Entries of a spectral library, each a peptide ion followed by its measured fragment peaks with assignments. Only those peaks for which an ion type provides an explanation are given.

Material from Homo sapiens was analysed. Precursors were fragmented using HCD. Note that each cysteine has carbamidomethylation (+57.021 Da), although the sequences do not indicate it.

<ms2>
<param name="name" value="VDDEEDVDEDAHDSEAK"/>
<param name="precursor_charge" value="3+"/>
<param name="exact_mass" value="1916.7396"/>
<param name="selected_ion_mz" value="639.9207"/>
<m_z>129.103 130.086 147.113 187.108 199.071 200.140 215.103 217.081 218.150 231.061 245.076 259.092 330.129 356.109 360.105 374.119 379.177 431.175 434.224 441.162 459.172 489.146 492.208 501.211 549.251 558.728 588.217 608.257 665.771 686.312 703.243 721.286 730.292 757.345 785.811 794.811 843.334 852.325 872.373 900.840 909.846 983.406 1001.418 1116.442 1215.509 1330.532 1442.551</m_z>
<rel>18 6 21 71 5 5 75 25 41 21 50 5 36 9 38 21 7 5 23 7 7 47 6 8 30 29 5 26 48 30 18 28 46 29 19 25 5 74 34 22 73 6 36 100 22 34 7</rel>
<label>"y_1-H2O" "y_1-NH3" "y_1" "a_2" "internal SE-H2O" "y_2-H2O" "b_2" "internal SE" "y_2" "internal DD" "internal DE" "internal EE" "b_3" "internal DEE-H2O" "internal DDE" "internal DEE" "y_7^2+" "a_4" "y_4" "b_4-H2O" "b_4" "internal DDEE" "y_9-H2O^2+" "y_9^2+" "y_5" "y_10^2+" "b_5" "y_11^2+" "y_12^2+" "y_6" "b_6" "y_13-H2O^2+" "y_13^2+" "y_7" "y_14-H2O^2+" "y_14^2+" "y_15-H2O^2+" "y_15^2+" "y_8" "y_16-H2O^2+" "y_16^2+" "y_9-H2O" "y_9" "y_10" "y_11" "y_12" "y_13-NH3"</label>
</ms2>
Est. probability: 99%

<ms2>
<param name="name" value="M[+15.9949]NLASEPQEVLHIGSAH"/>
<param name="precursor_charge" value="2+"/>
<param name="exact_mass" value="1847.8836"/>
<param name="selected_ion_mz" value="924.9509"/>
<m_z>110.071 156.077 198.087 226.118 228.134 245.059 251.149 262.085 311.170 347.175 355.161 357.159 358.143 371.167 375.169 446.207 454.230 466.240 484.251 567.314 594.311 621.310 704.372 734.396 962.515 1090.573 1169.620 1187.614 1403.687 1474.733</m_z>
<rel>10 19 17 12 6 14 7 100 17 14 9 8 9 26 77 20 14 7 18 7 15 38 33 18 9 9 6 70 26 20</rel>
<label>"immonium H" "y_1" "b_2-CH4SO" "internal PQ" "internal NL" "b_2-NH3" "internal LH" "b_2" "b_3-CH4SO" "a_3" "internal EPQ" "b_3-H2O" "b_3-NH3" "y_4" "b_3" "b_4" "internal PQEV" "y_5-H2O" "y_5" "internal PQEVL" "y_11^2+" "y_6" "internal PQEVLH" "y_7" "y_9" "y_10" "y_11-H2O" "y_11" "y_13" "y_14"</label>
</ms2>
Est. probability: 99%

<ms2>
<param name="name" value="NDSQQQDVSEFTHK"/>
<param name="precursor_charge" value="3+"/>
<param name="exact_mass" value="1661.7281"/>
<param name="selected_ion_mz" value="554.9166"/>
<m_z>110.072 129.102 130.086 147.112 187.106 202.082 212.066 216.097 230.077 239.115 284.171 344.155 385.217 532.284 537.246 601.282 661.332 664.823 665.309 730.351 748.362 816.311 847.434 962.462</m_z>
<rel>10 8 5 6 6 10 6 8 46 5 13 6 13 32 10 36 26 8 12 9 100 8 10 35</rel>
<label>"immonium H" "y_1-H2O" "y_1-NH3" "y_1" "internal VS" "a_2" "b_2-H2O" "internal SQ" "b_2" "internal TH" "y_2" "internal SQQ" "y_3" "y_4" "y_9-NH3^2+" "y_10-NH3^2+" "y_5" "y_11-H2O^2+" "y_11-NH3^2+" "y_6-H2O" "y_6" "b_7" "y_7" "y_8"</label>
</ms2>
Est. probability: 99%

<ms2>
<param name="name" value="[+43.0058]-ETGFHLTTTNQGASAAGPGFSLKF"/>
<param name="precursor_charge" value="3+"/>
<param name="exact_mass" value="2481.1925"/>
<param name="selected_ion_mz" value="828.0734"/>
<m_z>173.056 186.087 226.118 294.181 398.226 494.298 573.267 615.256 628.292 637.293 657.298 665.803 692.810 728.336 736.335 795.444 818.411 852.462 923.499 930.441 994.526 1013.472 1031.473 1081.563 1145.522 1209.623</m_z>
<rel>35 10 7 41 17 36 9 12 9 41 37 67 12 11 9 64 11 100 86 15 35 12 14 99 31 31</rel>
<label>"b_1" "internal QG" "internal AGP" "y_2" "y_7^2+" "y_4" "b_10^2+" "b_5" "b_11-H2O^2+" "b_11^2+" "b_12-NH3^2+" "b_12^2+" "b_13-NH3^2+" "b_6" "b_14-NH3^2+" "y_7" "y_17-H2O^2+" "y_8" "y_9" "b_8" "y_10" "b_9-H2O" "b_9" "y_11" "b_10" "y_13"</label>
</ms2>
Est. probability: 99%

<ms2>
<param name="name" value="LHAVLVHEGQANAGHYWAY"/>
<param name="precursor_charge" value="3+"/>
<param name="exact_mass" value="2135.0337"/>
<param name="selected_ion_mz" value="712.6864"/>
<m_z>110.072 136.076 159.091 182.081 209.103 223.155 251.150 258.124 284.197 322.188 350.149 385.737 421.254 439.198 450.258 534.337 542.798 633.409 674.986 675.324 699.368 767.894 849.427 907.933 943.452 1237.547</m_z>
<rel>42 19 15 12 6 21 100 15 10 27 10 10 10 6 8 8 7 15 7 10 11 17 12 6 21 8</rel>
<label>"immonium H" "immonium Y" "immonium W" "y_1" "internal HA" "a_2" "b_2" "internal WA" "internal AVL" "b_3" "internal YW" "b_7^2+" "b_4" "y_3" "b_8^2+" "b_5" "b_10^2+" "b_6" "y_18^3+" "y_18^3+ isotope" "b_14^2+" "b_15^2+" "b_16^2+" "y_16^2+" "y_17^2+" "y_11"</label>
</ms2>
Est. probability: 99%